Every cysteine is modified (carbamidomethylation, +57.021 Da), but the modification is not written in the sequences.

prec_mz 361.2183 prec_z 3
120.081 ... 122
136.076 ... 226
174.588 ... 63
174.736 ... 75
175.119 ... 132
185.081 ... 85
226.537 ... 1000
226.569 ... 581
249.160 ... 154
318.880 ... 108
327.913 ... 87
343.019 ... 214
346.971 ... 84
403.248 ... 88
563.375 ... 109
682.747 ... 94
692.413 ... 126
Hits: {"LYLEFLKR": "confident"}
PTMs: none; Calculated monoisotopic mass: 1080.6332 Da; Neutral mass: 1080.633 Da; Stretches of unproven order: L1-Y2, F5-K7
What each peak is: 120.08 -> imm. F, 136.08 -> imm. Y, 175.12 -> y(1), 249.16 -> a(2), 403.25 -> y(6)^2, 563.38 -> y(4), 692.41 -> y(5)

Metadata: The sample under study is from Fomitopsis pinicola. enzyme=trypsin. The peptides were measured on Orbitrap Exploris 480.